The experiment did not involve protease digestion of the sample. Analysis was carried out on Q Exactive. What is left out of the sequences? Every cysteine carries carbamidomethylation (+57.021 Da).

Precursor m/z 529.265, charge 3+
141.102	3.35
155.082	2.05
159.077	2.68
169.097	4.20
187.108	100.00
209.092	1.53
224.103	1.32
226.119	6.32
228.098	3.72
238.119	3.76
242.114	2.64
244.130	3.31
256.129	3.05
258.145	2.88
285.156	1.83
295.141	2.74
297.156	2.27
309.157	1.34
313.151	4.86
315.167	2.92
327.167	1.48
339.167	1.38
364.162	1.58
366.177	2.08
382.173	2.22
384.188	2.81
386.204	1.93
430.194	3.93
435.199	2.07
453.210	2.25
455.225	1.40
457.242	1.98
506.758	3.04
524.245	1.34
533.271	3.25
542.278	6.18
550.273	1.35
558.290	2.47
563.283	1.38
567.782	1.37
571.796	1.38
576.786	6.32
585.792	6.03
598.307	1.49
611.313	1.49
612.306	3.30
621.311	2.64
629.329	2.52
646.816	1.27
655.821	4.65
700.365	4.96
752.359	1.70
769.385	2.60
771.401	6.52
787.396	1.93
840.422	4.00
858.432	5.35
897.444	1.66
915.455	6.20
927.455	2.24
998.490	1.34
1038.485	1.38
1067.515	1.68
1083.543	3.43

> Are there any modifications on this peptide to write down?
Negative.

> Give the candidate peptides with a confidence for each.
1. DKADKAAASGPASASAPA (prob. 0.99)

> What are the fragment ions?
155.08: GP internal, 159.08: AS internal, 169.10: y2-H2O, 187.11: y2, 224.10: SGP-H2O internal, 226.12: b2-H2O, 238.12: PAS-H2O internal, 242.11: SGP internal, 244.13: b2, 256.13: PAS internal, 258.15: y3, 297.16: b3-H2O, 313.15: ASGP internal, 315.17: b3, 327.17: y4-H2O, 386.20: b8²⁺, 430.19: b4, 506.76: b11²⁺, 533.27: b12-H2O²⁺, 542.28: b12²⁺, 558.29: b5, 576.79: b13-H2O²⁺, 585.79: b13²⁺, 611.31: b6-H2O, 612.31: b6-NH3, 621.31: b14²⁺, 629.33: b6, 655.82: b15-H2O²⁺, 700.37: b7, 771.40: b8, 840.42: b9-H2O, 858.43: b9, 897.44: b10-H2O, 915.46: b10, 1083.54: b12

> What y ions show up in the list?
y2 and y3.

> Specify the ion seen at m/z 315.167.
Peak at m/z 315.167, assigned b3: the first 3 residues (DKA), charge 1+.

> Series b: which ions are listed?
b2, b3, b4, b5, b6, b7, b8, b9, b10, b11, b12, b13 and b14.

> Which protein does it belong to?
Integral membrane protein 2C (Itm2c, Q91VK4, Mus musculus), residues 16 to 33.